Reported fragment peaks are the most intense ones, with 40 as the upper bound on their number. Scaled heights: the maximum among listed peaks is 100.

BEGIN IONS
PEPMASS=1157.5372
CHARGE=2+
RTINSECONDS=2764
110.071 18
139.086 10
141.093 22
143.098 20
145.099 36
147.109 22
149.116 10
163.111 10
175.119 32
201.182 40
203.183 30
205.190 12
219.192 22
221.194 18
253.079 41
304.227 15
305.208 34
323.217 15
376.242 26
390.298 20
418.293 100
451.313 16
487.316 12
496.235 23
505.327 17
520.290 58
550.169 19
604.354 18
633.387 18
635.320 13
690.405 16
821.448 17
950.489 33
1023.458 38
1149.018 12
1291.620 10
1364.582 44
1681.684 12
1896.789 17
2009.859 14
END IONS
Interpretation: (itraq8)-LSQGMEPEDVC(cam)EDLMTR 0.99
Modified residues: an iTRAQ 8-plex tag on the N-terminus and carbamidomethylation on C11; Molecular formula: C87[13C]7H156N25[15N]O35S3; Mass error: +0.2 ppm; Protein: protein-serine/threonine phosphatase (C7M84_021060, A0A3R7PW15); Species: Penaeus vannamei; Precursor neutral mass: 2313.060 Da; Order taken from the database: P7-D9, V10-E12, L14-T16
Ions assigned: 418.29 b1, 520.29 y4, 1364.58 y11, 1023.46 y8, 950.49 b6, 175.12 y1, 390.30 a1, 633.39 b3, 505.33 b2, 1896.79 y16, 821.45 b5, 690.41 b4, 635.32 y5, 487.32 b2-H2O, 1149.02 parent-NH3^2+, 1681.68 y14, 1291.62 b9

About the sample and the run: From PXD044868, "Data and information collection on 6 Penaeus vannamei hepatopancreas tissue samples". The sample was obtained from Penaeus vannamei. For digestion, trypsin was used. Mass spectrometer used: Q Exactive HF.